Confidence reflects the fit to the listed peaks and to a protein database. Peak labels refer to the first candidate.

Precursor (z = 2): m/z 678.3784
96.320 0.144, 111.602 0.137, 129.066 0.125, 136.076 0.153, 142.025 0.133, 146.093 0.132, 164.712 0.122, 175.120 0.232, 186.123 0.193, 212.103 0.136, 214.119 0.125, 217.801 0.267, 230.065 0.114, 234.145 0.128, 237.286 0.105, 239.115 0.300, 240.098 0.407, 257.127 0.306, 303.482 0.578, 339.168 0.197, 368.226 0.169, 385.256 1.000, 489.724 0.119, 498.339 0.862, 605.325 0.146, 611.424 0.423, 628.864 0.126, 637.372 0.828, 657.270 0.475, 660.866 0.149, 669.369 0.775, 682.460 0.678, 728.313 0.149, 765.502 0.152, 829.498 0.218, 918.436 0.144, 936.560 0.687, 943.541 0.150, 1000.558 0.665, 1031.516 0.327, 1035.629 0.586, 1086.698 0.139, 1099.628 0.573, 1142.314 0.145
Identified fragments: y1 175.12; y3 385.26; y4 498.34; y5 611.42; y6 682.46; y7 829.50; y8 943.54; y9 1000.56; y10 1099.63; b2 257.13; y3-NH3 368.23; y7-CH4SO 765.50; y9-CH4SO 936.56; y10-CH4SO 1035.63; b2-H2O 239.12; b2-NH3 240.10; b3-NH3 339.17; b6-NH3 657.27; b7-NH3 728.31; precursor-H2O++ 669.37
Call: QQVGNM[Oxidation]AILPLR 99%
Modifications: oxidation on M6 | Precursor error: +2.3 ppm | Intensity explained: 66% | Backbone bonds with an ion: 9 of 11 | Source protein: Actin-related protein 2/3 complex subunit 3 (Arpc3A, Q9VF28) | Protein's organism: Drosophila melanogaster | Order not fixed by the main ion series: P10-L11

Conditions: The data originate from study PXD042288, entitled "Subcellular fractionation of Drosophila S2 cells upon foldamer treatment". Source species: Drosophila melanogaster. The study examines how synthetic foldamers that mimic double-stranded DNA affect the chromatin-bound proteome, with a focus on interference with the origin recognition complex. Drosophila cells were grown with 10 µM foldamer or without foldamer for 48 h, then separated into subcellular fractions for proteomic comparison. Conditions of this sample: material: cultured cells; medium: Schneider's Drosophila medium; time: 48 h. The proteins underwent trypsin digestion. Spectra were acquired by HCD fragmentation; the instrument was Q Exactive HF.